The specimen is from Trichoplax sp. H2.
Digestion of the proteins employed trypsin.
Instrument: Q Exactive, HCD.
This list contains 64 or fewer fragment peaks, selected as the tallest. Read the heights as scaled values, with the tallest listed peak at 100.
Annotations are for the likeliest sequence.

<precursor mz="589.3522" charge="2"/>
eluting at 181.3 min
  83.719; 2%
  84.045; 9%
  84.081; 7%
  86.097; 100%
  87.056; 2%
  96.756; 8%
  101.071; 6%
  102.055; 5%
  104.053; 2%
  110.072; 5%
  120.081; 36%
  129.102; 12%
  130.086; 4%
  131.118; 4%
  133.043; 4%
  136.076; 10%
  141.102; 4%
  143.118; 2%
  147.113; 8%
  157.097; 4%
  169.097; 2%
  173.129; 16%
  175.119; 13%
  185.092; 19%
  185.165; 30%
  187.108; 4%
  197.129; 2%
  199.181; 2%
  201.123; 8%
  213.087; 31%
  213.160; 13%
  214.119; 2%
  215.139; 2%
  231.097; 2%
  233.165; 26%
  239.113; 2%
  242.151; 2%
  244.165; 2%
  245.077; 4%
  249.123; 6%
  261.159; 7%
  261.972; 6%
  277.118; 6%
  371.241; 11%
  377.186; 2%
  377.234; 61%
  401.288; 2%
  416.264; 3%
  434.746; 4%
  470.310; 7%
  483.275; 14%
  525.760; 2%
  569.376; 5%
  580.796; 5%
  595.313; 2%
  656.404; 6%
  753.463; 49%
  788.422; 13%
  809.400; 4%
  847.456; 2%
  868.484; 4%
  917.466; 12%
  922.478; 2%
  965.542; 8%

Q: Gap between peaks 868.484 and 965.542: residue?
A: The distance between the peaks is 97.058, which fits the residue mass of proline (P), 97.053.

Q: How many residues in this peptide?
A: A total of 11 residues.

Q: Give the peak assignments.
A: imm(L/I) = 86.097 | internal-PS-CO = 157.097 | internal-SV-H2O = 169.097 | y1 = 175.119 | internal-PS = 185.092 | a2 = 185.165 | internal-SV = 187.108 | internal-VP = 197.129 | internal-PD = 213.087 | b2 = 213.160 | y3 = 371.241 | y7(2+) = 377.234 | y8(2+) = 434.746 | y4 = 470.310 | y9(2+) = 483.275 | y5 = 569.376 | internal-PDPSVV = 595.313 | y6 = 656.404 | y7 = 753.463 | y8 = 868.484 | y9 = 965.542

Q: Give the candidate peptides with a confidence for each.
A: LVPDPSVVPVR
Assignment confidence: 99%